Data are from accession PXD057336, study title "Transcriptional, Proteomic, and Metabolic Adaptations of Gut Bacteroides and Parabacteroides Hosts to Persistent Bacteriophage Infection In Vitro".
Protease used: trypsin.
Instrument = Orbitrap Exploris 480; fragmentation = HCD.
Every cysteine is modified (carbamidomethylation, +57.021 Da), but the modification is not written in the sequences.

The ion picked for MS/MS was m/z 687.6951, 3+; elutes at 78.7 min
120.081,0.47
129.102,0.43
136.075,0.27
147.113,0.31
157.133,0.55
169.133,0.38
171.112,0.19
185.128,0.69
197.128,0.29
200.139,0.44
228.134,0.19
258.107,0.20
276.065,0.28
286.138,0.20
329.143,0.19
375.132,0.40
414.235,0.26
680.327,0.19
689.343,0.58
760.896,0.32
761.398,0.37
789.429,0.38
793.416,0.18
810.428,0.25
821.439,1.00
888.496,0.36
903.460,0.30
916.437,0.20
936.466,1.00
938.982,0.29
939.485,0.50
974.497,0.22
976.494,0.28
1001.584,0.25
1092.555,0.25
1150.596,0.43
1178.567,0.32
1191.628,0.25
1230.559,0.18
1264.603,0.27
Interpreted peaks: 185.128 = b2, 157.133 = a2, 939.485 = y17^2+i, 120.081 = imm(F), 129.102 = y1-H2O, 761.398 = y13^2+i, 760.896 = y13^2, 147.113 = y1, 903.460 = y16^2, 938.982 = y17^2, 810.428 = y14^2, 1191.628 = y10, 974.497 = y18^2, 286.138 = int(GEV), 258.107 = int(AGE), 329.143 = int(AAGE)
Top candidate: IAAGEVTEVNAMTRPFLNK
ID confidence: 90%
Formula: C90H149N25O28S
Calculated mass: 2060.0725 Da
Precursor mass error: -4.4 ppm
Bonds covered: 7 of 18
Order not shown by the fragments: G4-E5, T7-V9, N10-N18